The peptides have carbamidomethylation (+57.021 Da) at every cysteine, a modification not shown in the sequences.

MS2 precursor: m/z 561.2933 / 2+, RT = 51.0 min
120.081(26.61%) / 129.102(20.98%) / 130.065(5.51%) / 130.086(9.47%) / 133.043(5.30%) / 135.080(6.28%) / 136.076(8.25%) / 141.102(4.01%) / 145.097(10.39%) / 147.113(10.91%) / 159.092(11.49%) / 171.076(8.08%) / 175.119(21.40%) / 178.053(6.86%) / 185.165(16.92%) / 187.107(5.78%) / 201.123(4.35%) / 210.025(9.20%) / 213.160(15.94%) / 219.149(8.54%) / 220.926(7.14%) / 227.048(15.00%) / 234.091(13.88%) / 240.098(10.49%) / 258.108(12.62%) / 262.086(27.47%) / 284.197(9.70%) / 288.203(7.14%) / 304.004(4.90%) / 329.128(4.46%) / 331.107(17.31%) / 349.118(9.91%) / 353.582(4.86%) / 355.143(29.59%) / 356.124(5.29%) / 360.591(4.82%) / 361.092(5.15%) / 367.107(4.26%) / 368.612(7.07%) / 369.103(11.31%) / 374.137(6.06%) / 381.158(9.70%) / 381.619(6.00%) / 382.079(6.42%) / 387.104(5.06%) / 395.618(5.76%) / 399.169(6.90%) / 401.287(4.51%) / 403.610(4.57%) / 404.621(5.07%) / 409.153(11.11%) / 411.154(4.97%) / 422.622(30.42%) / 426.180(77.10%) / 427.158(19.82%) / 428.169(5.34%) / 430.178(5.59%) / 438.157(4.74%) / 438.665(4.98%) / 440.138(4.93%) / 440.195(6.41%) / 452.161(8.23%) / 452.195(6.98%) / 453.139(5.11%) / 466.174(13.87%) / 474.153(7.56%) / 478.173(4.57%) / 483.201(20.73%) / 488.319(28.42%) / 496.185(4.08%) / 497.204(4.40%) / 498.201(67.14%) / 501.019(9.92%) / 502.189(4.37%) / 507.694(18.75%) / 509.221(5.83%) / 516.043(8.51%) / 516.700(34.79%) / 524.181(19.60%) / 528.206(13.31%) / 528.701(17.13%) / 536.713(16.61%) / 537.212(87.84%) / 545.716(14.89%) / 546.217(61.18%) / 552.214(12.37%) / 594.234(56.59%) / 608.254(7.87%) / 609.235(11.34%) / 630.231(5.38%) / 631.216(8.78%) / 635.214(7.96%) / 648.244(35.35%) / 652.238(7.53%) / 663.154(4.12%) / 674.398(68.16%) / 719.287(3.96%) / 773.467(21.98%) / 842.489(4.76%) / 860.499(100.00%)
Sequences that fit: {"TCSVWSLLR": 0.99}
Elemental formula: C49H80N14O14S
Monoisotopic mass: 1120.5699 Da
Cleavages seen: 7 of 8
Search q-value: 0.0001
Source protein: Phosphatidylinositol-3,5-bisphosphate 3-phosphatase MTMR3 (MTMR3, Q13615)
Location: 533-541
Organism: Homo sapiens
Order not fixed by the main ion series: T1-C2
Fragment assignments: 175.119 y1+, 288.203 y2+, 401.287 y3+, 488.319 y4+, 674.398 y5+, 773.467 y6+, 860.499 y7+, 262.086 b2+, 349.118 b3+, 842.489 y7-H2O+, 331.107 b3-H2O+, 430.178 b4-H2O+, 234.091 a2+, 133.043 imm(C(cam)), 159.092 imm(W)

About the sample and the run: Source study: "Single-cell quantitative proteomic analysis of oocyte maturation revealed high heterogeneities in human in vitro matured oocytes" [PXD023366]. The sample derives from Homo sapiens. Recorded for this sample: material: oocyte (single cell); time: germinal vesicle stage; treatment: none (immature). The protease here was trypsin. Instrument = Q Exactive HF; fragmentation = HCD.